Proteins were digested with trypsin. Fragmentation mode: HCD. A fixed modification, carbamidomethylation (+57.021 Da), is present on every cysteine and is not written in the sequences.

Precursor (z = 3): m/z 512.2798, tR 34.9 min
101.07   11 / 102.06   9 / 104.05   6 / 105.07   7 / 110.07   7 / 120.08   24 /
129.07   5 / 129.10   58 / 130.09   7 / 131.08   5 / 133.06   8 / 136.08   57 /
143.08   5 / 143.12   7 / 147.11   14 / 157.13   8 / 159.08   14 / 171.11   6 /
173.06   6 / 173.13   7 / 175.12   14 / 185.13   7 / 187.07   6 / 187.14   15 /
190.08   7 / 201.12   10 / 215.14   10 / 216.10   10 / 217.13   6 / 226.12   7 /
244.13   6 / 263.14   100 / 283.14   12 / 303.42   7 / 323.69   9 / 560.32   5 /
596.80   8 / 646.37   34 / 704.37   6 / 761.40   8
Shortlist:
1. KTISSEDKPFNLR (0.90)
Intensity explained: 18%
Bond coverage: 3 of 12
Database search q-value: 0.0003
Order taken from the database: K1-I3, S4-K8, P9-L12
Interpreted peaks: {"102.06": "Imm-E", "120.08": "Imm-F", "175.12": "y(1)", "323.69": "y(5)^2", "596.80": "y(10)^2", "646.37": "y(5)"}